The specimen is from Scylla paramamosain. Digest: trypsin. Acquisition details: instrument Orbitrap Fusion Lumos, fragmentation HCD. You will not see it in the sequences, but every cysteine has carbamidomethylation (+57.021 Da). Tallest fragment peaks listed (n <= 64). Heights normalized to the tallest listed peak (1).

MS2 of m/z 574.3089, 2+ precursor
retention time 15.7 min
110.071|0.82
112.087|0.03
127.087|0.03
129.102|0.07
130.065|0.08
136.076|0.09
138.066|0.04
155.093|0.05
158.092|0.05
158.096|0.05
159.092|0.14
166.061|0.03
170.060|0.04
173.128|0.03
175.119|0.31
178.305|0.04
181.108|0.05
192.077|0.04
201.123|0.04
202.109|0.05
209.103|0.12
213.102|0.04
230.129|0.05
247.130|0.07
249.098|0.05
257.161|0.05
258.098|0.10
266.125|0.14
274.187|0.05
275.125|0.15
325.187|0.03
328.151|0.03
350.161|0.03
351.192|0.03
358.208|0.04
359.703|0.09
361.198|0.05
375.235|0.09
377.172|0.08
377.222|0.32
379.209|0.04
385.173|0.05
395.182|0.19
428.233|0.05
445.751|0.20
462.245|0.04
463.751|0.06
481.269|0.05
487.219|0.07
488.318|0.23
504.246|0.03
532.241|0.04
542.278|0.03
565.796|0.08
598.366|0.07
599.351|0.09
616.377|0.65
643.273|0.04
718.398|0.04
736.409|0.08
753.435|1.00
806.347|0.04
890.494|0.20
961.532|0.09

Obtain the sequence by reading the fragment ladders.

Taking the precursor at m/z 574.3089 with its charge of 2+, we get a neutral mass of 1146.603 Da.

Stepping through the y ions from the C-terminus, beginning from water plus a proton (19.018):
y1 175.119: +156.101 = R
y2 274.187: +99.068 = V
y3 375.235: +101.048 = T
y4 488.318: +113.083 = L/I
y5 616.377: +128.059 = Q
y6 753.435: +137.058 = H
y7 890.494: +137.059 = H
y8 961.532: +71.038 = A
Taking the last y ion from MH+ leaves 186.08 = W

b series read N-terminus first; origin at a proton (1.007):
b(n) 395.182: +394.175 = a stretch that the mass alone does not identify
b(n) 532.241: +137.059 = H

The peptide matched here is WAHHQLTVR; its mass is calculated as 1146.605 Da. The ladders do not distinguish L from I.

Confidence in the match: high
Annotated peaks: 175.119 (y1); 274.187 (y2); 375.235 (y3); 488.318 (y4); 616.377 (y5); 753.435 (y6); 377.222 (y6++); 890.494 (y7); 445.751 (y7++); 961.532 (y8); 481.269 (y8++); 395.182 (b3); 532.241 (b4); 158.092 (y1-NH3); 257.161 (y2-NH3); 358.208 (y3-NH3); 598.366 (y5-H2O); 599.351 (y5-NH3); 736.409 (y6-NH3); 377.172 (b3-H2O); 643.273 (b5-NH3); 230.129 (a2); 504.246 (a4); 565.796 (p-NH3++); 173.128 (int(TV-CO)); 181.108 (int(AH-CO)); 201.123 (int(TV)); 209.103 (int(AH)); 247.130 (int(HH-CO)); 266.125 (int(HQ)); 275.125 (int(HH)); 379.209 (int(HQL)); 110.071 (imm H); 112.087 (imm R-NH3); 159.092 (imm W)